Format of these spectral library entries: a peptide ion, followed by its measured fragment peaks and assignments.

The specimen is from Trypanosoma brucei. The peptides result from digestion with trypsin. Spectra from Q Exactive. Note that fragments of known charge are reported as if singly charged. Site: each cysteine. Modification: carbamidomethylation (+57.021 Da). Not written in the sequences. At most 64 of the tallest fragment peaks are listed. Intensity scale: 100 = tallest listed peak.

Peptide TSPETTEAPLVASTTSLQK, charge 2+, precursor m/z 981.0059
101.072[3] imm(Q)
110.072[9]
136.076[10]
175.119[10]
181.097[3]
183.149[2]
185.092[2] internal SP
199.108[10] internal PE-CO
201.123[2] internal SL
216.098[7]
227.103[22] internal PE
292.129[10]
304.163[4]
310.139[14] internal PET-H2O
313.114[6]
328.151[17] internal PET
368.157[2]
393.176[4]
403.181[2] internal TTEA
411.190[4]
429.198[2] internal PETT
475.291[4] y4
480.211[4]
498.220[2] b5-H2O
522.226[2]
522.315[12]
558.243[7] internal PETTE
559.320[5]
567.816[3]
576.331[4] y5
581.259[3]
611.263[3]
629.276[14] internal PETTEA
652.363[5]
658.389[3]
677.378[3] y6
728.318[2] b7-H2O
764.416[12] y7
781.339[7]
795.444[5]
799.350[7] b8-H2O
824.412[5]
825.412[7]
835.453[24] y8
881.713[2]
934.518[5] y9
937.485[5]
938.485[6]
955.456[4]
1007.487[2]
1037.573[2]
1094.527[5]
1123.578[9]
1125.599[3]
1134.607[6]
1144.659[100] y11
1205.585[9]
1206.570[6]
1215.694[31] y12
1344.721[6] y13
1445.760[11] y14
1482.691[3]
1546.825[5] y15
1772.924[4] y17
Reliability: 99%